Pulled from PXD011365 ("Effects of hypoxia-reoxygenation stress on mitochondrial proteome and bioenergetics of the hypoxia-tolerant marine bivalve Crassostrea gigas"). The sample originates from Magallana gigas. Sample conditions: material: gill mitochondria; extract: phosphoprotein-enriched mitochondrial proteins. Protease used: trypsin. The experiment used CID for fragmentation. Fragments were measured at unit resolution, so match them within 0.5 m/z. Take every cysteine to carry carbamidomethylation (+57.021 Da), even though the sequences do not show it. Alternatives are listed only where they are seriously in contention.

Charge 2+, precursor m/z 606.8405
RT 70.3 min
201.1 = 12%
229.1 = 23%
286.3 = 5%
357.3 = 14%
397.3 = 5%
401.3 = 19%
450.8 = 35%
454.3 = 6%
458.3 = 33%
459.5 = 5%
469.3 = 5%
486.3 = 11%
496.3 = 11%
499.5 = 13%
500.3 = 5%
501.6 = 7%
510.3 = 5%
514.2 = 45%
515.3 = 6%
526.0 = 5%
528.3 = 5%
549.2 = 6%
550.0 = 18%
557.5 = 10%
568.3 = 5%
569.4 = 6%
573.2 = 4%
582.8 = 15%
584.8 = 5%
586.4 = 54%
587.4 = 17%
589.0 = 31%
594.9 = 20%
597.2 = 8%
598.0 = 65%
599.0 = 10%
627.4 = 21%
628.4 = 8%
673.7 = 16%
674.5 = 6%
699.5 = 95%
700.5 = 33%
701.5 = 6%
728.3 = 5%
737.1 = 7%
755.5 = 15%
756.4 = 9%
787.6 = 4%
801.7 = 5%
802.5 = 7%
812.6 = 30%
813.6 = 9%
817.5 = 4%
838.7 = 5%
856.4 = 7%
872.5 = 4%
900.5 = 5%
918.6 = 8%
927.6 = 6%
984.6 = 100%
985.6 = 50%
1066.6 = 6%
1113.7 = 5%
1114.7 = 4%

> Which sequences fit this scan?
  VEGDIIQTPIK, 90%

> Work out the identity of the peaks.
984.6 y9; 699.5 y6; 598.0 prec-H2O²⁺; 586.4 y5; 985.6 y9 isotope; 514.2 b5; 458.3 y4; 700.5 y6 isotope; 812.6 y7; 229.1 b2; 627.4 b6; 401.3 b4; 587.4 y5 isotope; 755.5 b7; 357.3 y3; 201.1 a2; 486.3 a5; 496.3 b5-H2O; 557.5 y10²⁺; 813.6 y7 isotope; 756.4 b7 isotope; 628.4 b6 isotope; 856.4 b8; 1066.6 b10; 515.3 b5 isotope; 927.6 y8; 569.4 y5-NH3; 459.5 y4 isotope; 1113.7 y10; 568.3 y5-H2O; 286.3 b3; 1114.7 y10 isotope

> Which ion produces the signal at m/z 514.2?
m/z 514.2 is labelled b5, which refers to the first 5 residues (VEGDI), charge 1+.

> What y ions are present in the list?
y3, y4, y5, y6, y7, y8, y9 and y10.

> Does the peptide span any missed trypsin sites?
It has none.